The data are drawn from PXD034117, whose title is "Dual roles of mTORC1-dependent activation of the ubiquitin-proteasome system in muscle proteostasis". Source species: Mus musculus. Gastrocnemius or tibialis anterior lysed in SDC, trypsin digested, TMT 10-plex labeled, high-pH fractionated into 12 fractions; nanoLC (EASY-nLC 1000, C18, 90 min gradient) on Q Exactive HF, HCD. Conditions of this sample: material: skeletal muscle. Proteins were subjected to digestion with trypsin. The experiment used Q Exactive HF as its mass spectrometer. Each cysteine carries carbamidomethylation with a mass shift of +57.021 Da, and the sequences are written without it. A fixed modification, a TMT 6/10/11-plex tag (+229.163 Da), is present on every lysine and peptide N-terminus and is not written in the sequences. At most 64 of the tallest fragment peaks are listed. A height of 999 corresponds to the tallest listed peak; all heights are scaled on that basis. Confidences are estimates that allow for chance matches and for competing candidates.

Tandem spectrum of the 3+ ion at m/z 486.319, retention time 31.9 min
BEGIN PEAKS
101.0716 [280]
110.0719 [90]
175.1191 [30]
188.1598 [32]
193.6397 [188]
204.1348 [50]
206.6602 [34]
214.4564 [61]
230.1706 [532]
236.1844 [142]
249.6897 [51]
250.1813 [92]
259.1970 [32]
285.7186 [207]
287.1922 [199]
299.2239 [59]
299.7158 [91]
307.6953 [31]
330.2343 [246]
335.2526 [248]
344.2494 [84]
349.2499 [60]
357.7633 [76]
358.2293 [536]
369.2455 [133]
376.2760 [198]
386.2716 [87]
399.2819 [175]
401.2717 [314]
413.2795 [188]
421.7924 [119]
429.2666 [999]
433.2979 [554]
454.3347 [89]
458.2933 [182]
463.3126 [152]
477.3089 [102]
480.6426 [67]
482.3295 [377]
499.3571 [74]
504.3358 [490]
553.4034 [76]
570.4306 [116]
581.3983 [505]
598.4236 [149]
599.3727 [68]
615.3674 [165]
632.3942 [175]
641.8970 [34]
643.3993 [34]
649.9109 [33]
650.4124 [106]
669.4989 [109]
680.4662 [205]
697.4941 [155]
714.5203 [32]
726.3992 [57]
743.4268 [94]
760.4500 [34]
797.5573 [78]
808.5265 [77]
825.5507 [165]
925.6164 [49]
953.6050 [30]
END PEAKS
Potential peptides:
1. RLVVQQAGK (confidence 0.99)
PTMs: only the fixed ones | Bonds covered: 8 of 8 | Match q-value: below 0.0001 | Residues whose order the peaks leave open: none
Explained peaks:
* 101.0716 = Imm-Q
* 193.6397 = b1²⁺
* 230.1706 = cleaved tag
* 250.1813 = b2²⁺
* 299.7158 = b3²⁺
* 349.2499 = b4²⁺
* 376.2760 = y1
* 386.2716 = b1
* 413.2795 = b5²⁺
* 433.2979 = y2
* 477.3089 = b6²⁺
* 480.6426 = prec-NH3³⁺
* 482.3295 = b2-NH3
* 499.3571 = b2
* 504.3358 = y3
* 570.4306 = a3
* 581.3983 = b3-NH3
* 598.4236 = b3
* 615.3674 = y4-NH3
* 632.3942 = y4
* 669.4989 = a4
* 680.4662 = b4-NH3
* 697.4941 = b4
* 743.4268 = y5-NH3
* 760.4500 = y5
* 797.5573 = a5
* 808.5265 = b5-NH3
* 825.5507 = b5
* 925.6164 = a6
* 953.6050 = b6